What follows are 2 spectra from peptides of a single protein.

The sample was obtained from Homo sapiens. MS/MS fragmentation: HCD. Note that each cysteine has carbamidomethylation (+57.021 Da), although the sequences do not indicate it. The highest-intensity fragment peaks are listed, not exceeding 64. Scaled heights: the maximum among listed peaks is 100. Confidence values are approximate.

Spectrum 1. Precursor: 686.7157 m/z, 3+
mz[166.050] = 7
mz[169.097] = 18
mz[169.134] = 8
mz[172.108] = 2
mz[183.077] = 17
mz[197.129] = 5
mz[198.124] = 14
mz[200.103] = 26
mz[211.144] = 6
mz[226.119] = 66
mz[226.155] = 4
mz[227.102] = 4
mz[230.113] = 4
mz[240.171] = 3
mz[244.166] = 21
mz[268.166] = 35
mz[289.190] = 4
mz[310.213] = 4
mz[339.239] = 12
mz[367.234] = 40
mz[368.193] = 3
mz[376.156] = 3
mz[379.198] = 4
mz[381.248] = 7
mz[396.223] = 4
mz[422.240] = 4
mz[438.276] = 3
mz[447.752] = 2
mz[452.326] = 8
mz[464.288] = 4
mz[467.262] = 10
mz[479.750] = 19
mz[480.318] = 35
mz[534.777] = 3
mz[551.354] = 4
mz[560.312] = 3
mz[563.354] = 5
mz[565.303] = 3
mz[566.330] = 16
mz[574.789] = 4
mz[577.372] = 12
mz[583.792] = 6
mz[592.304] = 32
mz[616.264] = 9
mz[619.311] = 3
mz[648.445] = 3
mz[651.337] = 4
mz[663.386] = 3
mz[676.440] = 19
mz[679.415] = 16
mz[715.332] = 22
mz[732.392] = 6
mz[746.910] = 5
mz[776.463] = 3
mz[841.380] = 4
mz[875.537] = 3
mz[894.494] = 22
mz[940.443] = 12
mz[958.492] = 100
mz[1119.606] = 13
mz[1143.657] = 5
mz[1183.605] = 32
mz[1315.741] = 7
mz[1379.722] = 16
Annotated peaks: 244.166: y2 | 619.311: y5 | 732.392: y6 | 958.492: y8 | 479.750: y8²⁺ | 1183.605: y10 | 592.304: y10²⁺ | 1379.722: y12 | 746.910: y13²⁺ | 200.103: b2 | 368.193: b4 | 467.262: b5 | 566.330: b6 | 679.415: b7 | 776.463: b8 | 875.537: b9 | 226.155: y2-H2O | 894.494: y8-CH4SO | 447.752: y8-CH4SO²⁺ | 534.777: y9-H2O²⁺ | 1119.606: y10-CH4SO | 583.792: y10-NH3²⁺ | 183.077: b2-NH3 | 172.108: a2 | 169.097: PA internal | 169.134: PV-CO internal | 197.129: PV internal | 198.124: QP-CO internal | 211.144: LP internal | 226.119: QP internal | 227.102: PE internal | 268.166: PAV internal | 310.213: VLP internal | 367.234: PAVV internal | 376.156: M(ox)EV internal | 396.223: QPAV internal | 422.240: PVPQ internal | 480.318: PAVVL internal | 577.372: PAVVLP internal | 616.264: PEIM(ox)E internal | 715.332: PEIM(ox)EV internal
Interpretation: AQPAVVLPVPQPEIM(ox)EVPK [99%]

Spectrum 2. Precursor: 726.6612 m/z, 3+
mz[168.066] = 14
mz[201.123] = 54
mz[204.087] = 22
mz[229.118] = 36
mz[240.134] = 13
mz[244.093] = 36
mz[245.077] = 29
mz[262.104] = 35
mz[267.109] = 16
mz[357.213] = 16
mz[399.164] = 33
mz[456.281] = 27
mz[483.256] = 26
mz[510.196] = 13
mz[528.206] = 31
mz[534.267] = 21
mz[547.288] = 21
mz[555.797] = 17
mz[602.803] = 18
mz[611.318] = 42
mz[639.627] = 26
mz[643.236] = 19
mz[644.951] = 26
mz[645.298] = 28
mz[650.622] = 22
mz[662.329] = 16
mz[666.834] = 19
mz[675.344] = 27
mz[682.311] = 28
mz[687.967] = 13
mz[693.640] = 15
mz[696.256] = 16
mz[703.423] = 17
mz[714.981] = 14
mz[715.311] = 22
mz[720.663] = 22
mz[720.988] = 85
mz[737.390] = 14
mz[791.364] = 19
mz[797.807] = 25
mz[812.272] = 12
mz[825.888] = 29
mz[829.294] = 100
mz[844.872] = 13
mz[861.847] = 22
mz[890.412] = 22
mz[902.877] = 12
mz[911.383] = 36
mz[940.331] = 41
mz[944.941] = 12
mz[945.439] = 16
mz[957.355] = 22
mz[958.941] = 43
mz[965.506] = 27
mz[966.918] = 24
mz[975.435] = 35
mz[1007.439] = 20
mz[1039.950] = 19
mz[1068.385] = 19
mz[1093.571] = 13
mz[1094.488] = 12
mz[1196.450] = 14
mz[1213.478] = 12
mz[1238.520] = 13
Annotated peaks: 262.104: y2 | 399.164: y3 | 528.206: y4 | 643.236: y5 | 829.294: y7 | 957.355: y8 | 1213.478: y10 | 797.807: y13²⁺ | 861.847: y14²⁺ | 911.383: y15²⁺ | 975.435: y16²⁺ | 650.622: y16³⁺ | 1039.950: y17²⁺ | 693.640: y17³⁺ | 229.118: b2 | 357.213: b3 | 456.281: b4 | 965.506: b8 | 483.256: b8²⁺ | 1093.571: b9 | 547.288: b9²⁺ | 611.318: b10²⁺ | 675.344: b11²⁺ | 825.888: b14²⁺ | 890.412: b15²⁺ | 958.941: b16²⁺ | 244.093: y2-H2O | 245.077: y2-NH3 | 510.196: y4-H2O | 812.272: y7-NH3 | 940.331: y8-NH3 | 1068.385: y9-NH3 | 1196.450: y10-NH3 | 902.877: y15-NH3²⁺ | 966.918: y16-NH3²⁺ | 703.423: b6-H2O | 602.803: b10-NH3²⁺ | 666.834: b11-NH3²⁺ | 201.123: a2 | 720.663: prec-H2O³⁺ | 720.988: prec-NH3³⁺ | 267.109: HE internal
Interpretation: VEKVKHEDQQQGEDEHQD [99%]

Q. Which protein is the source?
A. Beta-casein (CSN2, P05814).

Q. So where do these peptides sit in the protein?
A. VEKVKHEDQQQGEDEHQD (36-53), AQPAVVLPVPQPEIMEVPK (85-103).

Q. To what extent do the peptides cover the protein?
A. 37 of 226 residues covered (16%).